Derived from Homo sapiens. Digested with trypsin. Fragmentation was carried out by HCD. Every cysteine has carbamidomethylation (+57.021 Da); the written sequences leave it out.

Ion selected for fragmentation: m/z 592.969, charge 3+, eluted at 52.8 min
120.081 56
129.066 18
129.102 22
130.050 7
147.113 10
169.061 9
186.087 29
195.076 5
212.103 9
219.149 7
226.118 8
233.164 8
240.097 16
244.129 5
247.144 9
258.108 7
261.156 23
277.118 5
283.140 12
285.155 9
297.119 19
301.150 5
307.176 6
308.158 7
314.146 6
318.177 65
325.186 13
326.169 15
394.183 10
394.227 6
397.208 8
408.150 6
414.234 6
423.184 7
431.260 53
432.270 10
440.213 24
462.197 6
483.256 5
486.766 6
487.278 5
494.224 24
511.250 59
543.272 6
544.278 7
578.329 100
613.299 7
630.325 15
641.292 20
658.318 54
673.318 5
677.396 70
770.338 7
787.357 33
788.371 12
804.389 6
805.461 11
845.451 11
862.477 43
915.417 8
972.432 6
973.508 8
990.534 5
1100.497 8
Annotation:
120.081,F immonium
129.102,y1-H2O
147.113,y1
186.087,internal QG
195.076,b2-NH3
212.103,b2
219.149,internal VF-CO
240.097,internal EQ-H2O
244.129,y2-NH3
247.144,internal VF
258.108,internal EQ
261.156,y2
277.118,internal FE
285.155,internal GQV
301.150,y3-NH3
307.176,b3-H2O
308.158,b3-NH3
314.146,internal QGQ
318.177,y3
325.186,b3
326.169,internal PLD
397.208,internal PLDA
414.234,y4-NH3
423.184,b4-NH3
431.260,y4
440.213,b4
462.197,internal FEQG
483.256,a5
494.224,b5-NH3
511.250,b5
544.278,internal PLDAF
578.329,y5
630.325,a6
641.292,b6-NH3
658.318,b6
673.318,internal PLDAFE
677.396,y6
770.338,b7-NH3
787.357,b7
805.461,y7
845.451,y8-NH3
862.477,y8
915.417,b8
972.432,b9
973.508,y9-NH3
990.534,y9
1100.497,b10
Candidate: NPLDAFEQGQVFLGNK
Confidence: 0.99
Modifications: none; Formula: C80H121N21O25; Monoisotopic mass: 1775.8842 Da; Share of listed intensity explained: 86%; Backbone bonds with an ion: 14 of 15; Protein match: Arf-GAP with dual PH domain-containing protein 2 (ADAP2, Q9NPF8)